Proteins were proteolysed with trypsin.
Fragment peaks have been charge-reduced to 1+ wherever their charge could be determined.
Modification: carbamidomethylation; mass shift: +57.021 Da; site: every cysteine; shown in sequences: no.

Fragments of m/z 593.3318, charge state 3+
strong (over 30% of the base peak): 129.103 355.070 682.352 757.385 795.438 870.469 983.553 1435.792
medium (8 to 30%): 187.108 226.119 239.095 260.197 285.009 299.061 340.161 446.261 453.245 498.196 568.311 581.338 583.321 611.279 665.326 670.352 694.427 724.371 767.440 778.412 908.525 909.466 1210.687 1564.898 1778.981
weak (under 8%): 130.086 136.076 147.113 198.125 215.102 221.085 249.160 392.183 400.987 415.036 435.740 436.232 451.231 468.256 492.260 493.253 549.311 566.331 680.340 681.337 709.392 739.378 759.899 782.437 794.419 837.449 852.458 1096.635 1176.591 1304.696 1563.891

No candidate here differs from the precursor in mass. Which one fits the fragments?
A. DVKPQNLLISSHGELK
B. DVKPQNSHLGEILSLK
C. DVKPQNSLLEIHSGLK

It's A: DVKPQNLLISSHGELK. In terms of matched b and y ions, the counts are 19 for A, 11 for B and 11 for C.

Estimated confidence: confident
Fragment ions: 129.103 = y1-18, 130.086 = y1-17, 147.113 = y1, 187.108 = a2, 198.125 = int. PQ-28, 215.102 = b2, 226.119 = int. PQ, 260.197 = y2, 340.161 = int. PQN, 435.740 = y8(2+), 446.261 = y4, 453.245 = int. PQNL, 468.256 = int. KPQN, 566.331 = int. PQNLL, 568.311 = b5, 583.321 = y5, 665.326 = b6-17, 670.352 = y6, 682.352 = b6, 709.392 = y13-18(2+), 739.378 = y7-18, 757.385 = y7, 759.899 = b14(2+), 767.440 = a7, 778.412 = b7-17, 795.438 = b7, 852.458 = y8-18, 870.469 = y8, 908.525 = b8, 983.553 = y9, 1096.635 = y10, 1210.687 = y11, 1435.792 = y13, 1563.891 = y14, 1564.898 = y14 iso1